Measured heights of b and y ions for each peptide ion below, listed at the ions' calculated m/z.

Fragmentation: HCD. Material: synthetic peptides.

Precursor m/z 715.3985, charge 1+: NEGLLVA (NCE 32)
189.123 [4] <y2>, 244.093 [66] <b2>
301.114 [100] <b3>, 302.207 [2] <y3>
414.198 [72] <b4>, 527.282 [22] <b5>
626.351 [5] <b6>

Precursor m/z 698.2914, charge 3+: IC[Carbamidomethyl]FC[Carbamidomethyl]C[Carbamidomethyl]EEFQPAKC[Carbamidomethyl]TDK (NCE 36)
147.113 [14] <y1>, 262.140 [10] <y2>
274.122 [29] <b2>, 363.187 [10] <y3>
410.205 [7] <y7(2+)>, 421.190 [5] <b3>
523.218 [37] <y4>, 581.221 [1] <b4>
651.313 [20] <y5>, 676.811 [2] <y11(2+)>
722.350 [12] <y6>, 756.827 [4] <y12(2+)>
819.403 [100] <y7>, 836.842 [7] <y13(2+)>
910.376 [5] <y14(2+)>, 947.461 [4] <y8>
990.391 [4] <y15(2+)>, 1094.530 [15] <y9>
1223.573 [8] <y10>, 1352.615 [4] <y11>
1512.646 [2] <y12>

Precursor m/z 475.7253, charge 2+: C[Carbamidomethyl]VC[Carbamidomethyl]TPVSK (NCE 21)
147.113 [4] <y1>, 234.145 [10] <y2>
260.106 [39] <b2>, 346.176 [3] <y6(2+)>
395.710 [1] <y7(2+)>, 420.137 [8] <b3>
430.266 [13] <y4>, 521.185 [4] <b4>
531.314 [16] <y5>, 691.344 [100] <y6>
717.306 [3] <b6>, 790.413 [4] <y7>
804.338 [2] <b7>

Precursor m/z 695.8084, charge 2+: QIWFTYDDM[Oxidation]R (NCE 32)
175.119 [12] <y1>, 242.150 [63] <b2>
322.154 [71] <y2>, 428.229 [19] <b3>
437.181 [21] <y3>, 552.208 [27] <y4>
575.298 [2] <b4>, 715.272 [50] <y5>
816.319 [96] <y6>, 963.388 [81] <y7>
1149.467 [100] <y8>

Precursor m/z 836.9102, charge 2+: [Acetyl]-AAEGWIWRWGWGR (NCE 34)
175.119 [41] <y1>, 185.092 [31] <b2>
232.140 [9] <y2>, 314.135 [28] <b3>
371.156 [69] <b4>, 418.220 [6] <y3>
475.241 [16] <y4>, 502.254 [10] <y7(2+)>
557.235 [29] <b5>, 661.320 [46] <y5>
670.320 [6] <b6>, 680.346 [100] <y10(2+)>
744.868 [6] <y11(2+)>, 817.422 [8] <y6>
1012.500 [19] <b8>, 1255.601 [8] <b10>
1498.702 [9] <b12>

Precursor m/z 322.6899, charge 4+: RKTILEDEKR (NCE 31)
143.105 [5] <b2(2+)>, 152.111 [5] <y2(2+)>
175.119 [100] <y1>, 193.629 [9] <b3(2+)>
216.632 [16] <y3(2+)>, 250.171 [5] <b4(2+)>
285.203 [47] <b2>, 303.214 [69] <y2>
338.667 [7] <y5(2+)>, 386.251 [18] <b3>
395.209 [15] <y6(2+)>, 432.257 [33] <y3>
499.335 [16] <b4>, 547.283 [58] <y4>
612.419 [11] <b5>, 676.326 [73] <y5>
789.410 [16] <y6>

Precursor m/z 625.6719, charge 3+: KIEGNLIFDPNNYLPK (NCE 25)
147.113 [2] <y1>, 242.186 [1] <b2>
244.166 [31] <y2>, 328.192 [8] <b6(2+)>
357.250 [5] <y3>, 371.229 [5] <b3>
384.734 [9] <b7(2+)>, 423.229 [86] <y7(2+)>
458.269 [2] <b8(2+)>, 480.743 [14] <y8(2+)>
515.782 [2] <b9(2+)>, 520.313 [2] <y4>
542.293 [14] <b5>, 554.277 [7] <y9(2+)>
634.356 [3] <y5>, 655.377 [100] <b6>
678.351 [2] <b12(2+)>, 748.399 [5] <y6>
759.883 [5] <b13(2+)>, 768.461 [45] <b7>
845.452 [56] <y7>, 915.530 [6] <b8>
960.479 [20] <y8>, 1030.557 [14] <b9>
1107.547 [41] <y9>

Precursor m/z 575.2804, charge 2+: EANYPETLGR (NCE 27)
175.119 [3] <y1>, 201.087 [4] <b2>
232.140 [4] <y2>, 315.130 [18] <b3>
336.687 [10] <y6(2+)>, 345.224 [3] <y3>
418.219 [5] <y7(2+)>, 446.272 [6] <y4>
475.241 [1] <y8(2+)>, 478.193 [4] <b4>
575.315 [70] <y5>, 672.367 [100] <y6>
835.431 [11] <y7>, 949.474 [9] <y8>

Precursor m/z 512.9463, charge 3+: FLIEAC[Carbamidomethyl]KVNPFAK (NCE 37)
147.113 [59] <y1>, 183.113 [4] <y3(2+)>
218.150 [60] <y2>, 261.160 [71] <b2>
365.218 [16] <y3>, 402.242 [11] <y7(2+)>
462.271 [100] <y4>, 482.258 [32] <y8(2+)>
517.776 [46] <y9(2+)>, 576.314 [61] <y5>
582.298 [48] <y10(2+)>, 638.840 [30] <y11(2+)>
675.382 [66] <y6>, 695.382 [11] <y12(2+)>
803.477 [56] <y7>, 963.508 [37] <y8>
1034.545 [56] <y9>, 1163.588 [26] <y10>

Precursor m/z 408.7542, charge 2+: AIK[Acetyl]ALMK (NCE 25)
147.113 [11] <y1>, 185.128 [16] <b2>
278.153 [8] <y2>, 316.694 [6] <y5(2+)>
355.234 [16] <b3>, 373.236 [17] <y6(2+)>
391.237 [6] <y3>, 426.271 [6] <b4>
462.274 [20] <y4>, 539.355 [3] <b5>
632.380 [100] <y5>, 745.464 [7] <y6>

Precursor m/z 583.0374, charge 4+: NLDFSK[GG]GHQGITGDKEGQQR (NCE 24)
228.134 [14] <b2>, 343.161 [3] <b3>
373.201 [2] <y6(2+)>, 488.258 [2] <y4>
504.250 [4] <y14(3+)>, 509.749 [2] <y9(2+)>
584.963 [4] <y15(3+)>, 594.802 [2] <y11(2+)>
613.973 [11] <y16(3+)>, 614.631 [7] <b16(3+)>
617.300 [2] <y5>, 658.831 [2] <y12(2+)>
662.996 [26] <y17(3+)>, 701.339 [100] <y18(3+)>
727.361 [2] <y13(2+)>, 739.033 [6] <y19(3+)>
755.871 [4] <y14(2+)>